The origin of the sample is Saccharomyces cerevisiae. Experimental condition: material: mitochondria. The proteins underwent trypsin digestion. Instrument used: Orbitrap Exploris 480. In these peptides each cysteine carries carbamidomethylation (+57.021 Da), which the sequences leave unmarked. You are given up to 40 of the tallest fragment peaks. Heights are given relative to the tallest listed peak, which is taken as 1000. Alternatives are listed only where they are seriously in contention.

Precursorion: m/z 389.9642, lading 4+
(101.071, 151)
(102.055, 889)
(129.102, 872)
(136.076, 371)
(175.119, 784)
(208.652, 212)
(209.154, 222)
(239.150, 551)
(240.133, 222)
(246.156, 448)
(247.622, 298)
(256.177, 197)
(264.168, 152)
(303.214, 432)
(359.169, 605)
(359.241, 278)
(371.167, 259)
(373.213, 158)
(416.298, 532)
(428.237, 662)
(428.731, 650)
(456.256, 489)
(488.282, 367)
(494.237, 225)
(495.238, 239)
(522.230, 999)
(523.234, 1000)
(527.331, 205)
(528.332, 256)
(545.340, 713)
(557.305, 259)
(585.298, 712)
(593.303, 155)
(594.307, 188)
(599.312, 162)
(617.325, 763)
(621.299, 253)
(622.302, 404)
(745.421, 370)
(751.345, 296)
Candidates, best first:
- VRAEEVQKEELAR (prob. 0.99)
Mods: none; Explained intensity: 46%; Bond coverage: 9 of 12; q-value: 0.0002; Protein: Assembly factor CBP4 (CBP4, P37267); Residues the ladder does not order: V1-R2, A3-E4, V6-Q7
Peak identities:
imm(Q) 101.071
imm(E) 102.055
y1 175.119
b2-NH3 239.150
y2 246.156
b2 256.177
y3 359.241
y6++ 373.213
y7-H2O++ 428.237
y7-NH3++ 428.731
b4 456.256
y4 488.282
a5 557.305
b5 585.298
y5-H2O 599.312
y5 617.325
y6 745.421
Apparently also in the isolation window: SRDYVELKR/3 at m/z 389.21, with y2 303.214, b3 359.169, y3 416.298, b4 522.230, y4 545.340, b5 621.299